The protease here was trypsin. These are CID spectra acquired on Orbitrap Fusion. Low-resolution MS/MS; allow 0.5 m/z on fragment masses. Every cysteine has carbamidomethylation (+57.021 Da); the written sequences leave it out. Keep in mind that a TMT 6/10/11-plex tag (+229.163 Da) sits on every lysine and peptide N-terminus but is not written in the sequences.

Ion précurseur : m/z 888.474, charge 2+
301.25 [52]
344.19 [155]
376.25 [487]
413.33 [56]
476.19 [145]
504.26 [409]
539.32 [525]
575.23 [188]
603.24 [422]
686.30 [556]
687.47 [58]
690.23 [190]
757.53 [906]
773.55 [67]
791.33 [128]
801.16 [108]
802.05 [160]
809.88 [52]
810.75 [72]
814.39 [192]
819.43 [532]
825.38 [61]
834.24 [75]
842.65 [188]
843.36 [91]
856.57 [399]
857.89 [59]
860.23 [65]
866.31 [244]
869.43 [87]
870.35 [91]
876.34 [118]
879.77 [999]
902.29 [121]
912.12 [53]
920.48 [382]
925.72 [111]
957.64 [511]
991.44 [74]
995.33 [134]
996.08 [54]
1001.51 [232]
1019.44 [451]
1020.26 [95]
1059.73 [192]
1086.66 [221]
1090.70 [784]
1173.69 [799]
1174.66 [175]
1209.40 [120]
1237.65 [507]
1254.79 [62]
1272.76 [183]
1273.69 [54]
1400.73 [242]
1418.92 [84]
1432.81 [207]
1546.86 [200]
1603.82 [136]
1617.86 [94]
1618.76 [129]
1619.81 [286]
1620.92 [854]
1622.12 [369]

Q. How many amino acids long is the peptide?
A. 11 residues long.

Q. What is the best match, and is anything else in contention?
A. NCVSETVAFYK
How sure: 99%
Alternative assignments: n/a

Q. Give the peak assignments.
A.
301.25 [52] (?)
344.19 [155] (b1+)
376.25 [487] (y1+)
413.33 [56] (?)
476.19 [145] (a2+)
504.26 [409] (b2+)
539.32 [525] (y2+)
575.23 [188] (a3+)
603.24 [422] (b3+)
686.30 [556] (y3+)
687.47 [58] (y3+ isotope)
690.23 [190] (?)
757.53 [906] (y4+)
773.55 [67] (?)
791.33 [128] (?)
801.16 [108] (?)
802.05 [160] (?)
809.88 [52] (?)
810.75 [72] (?)
814.39 [192] (?)
819.43 [532] (b5+)
825.38 [61] (?)
834.24 [75] (?)
842.65 [188] (?)
843.36 [91] (?)
856.57 [399] (y5+)
857.89 [59] (?)
860.23 [65] (?)
866.31 [244] (?)
869.43 [87] (?)
870.35 [91] (?)
876.34 [118] (?)
879.77 [999] (parent-H2O++)
902.29 [121] (?)
912.12 [53] (?)
920.48 [382] (b6+)
925.72 [111] (?)
957.64 [511] (y6+)
991.44 [74] (?)
995.33 [134] (?)
996.08 [54] (?)
1001.51 [232] (b7-H2O+)
1019.44 [451] (b7+)
1020.26 [95] (b7+ isotope)
1059.73 [192] (?)
1086.66 [221] (y7+)
1090.70 [784] (b8+)
1173.69 [799] (y8+)
1174.66 [175] (y8+ isotope)
1209.40 [120] (?)
1237.65 [507] (b9+)
1254.79 [62] (y9-H2O+)
1272.76 [183] (y9+)
1273.69 [54] (y9+ isotope)
1400.73 [242] (b10+)
1418.92 [84] (?)
1432.81 [207] (y10+)
1546.86 [200] (?)
1603.82 [136] (?)
1617.86 [94] (?)
1618.76 [129] (?)
1619.81 [286] (?)
1620.92 [854] (?)
1622.12 [369] (?)

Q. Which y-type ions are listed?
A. y1, y2, y3, y4, y5, y6, y7, y8, y9 and y10.

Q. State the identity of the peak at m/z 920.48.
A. The peak at m/z 920.48 belongs to b6+, i.e. the first 6 residues (NCVSET), charge 1+.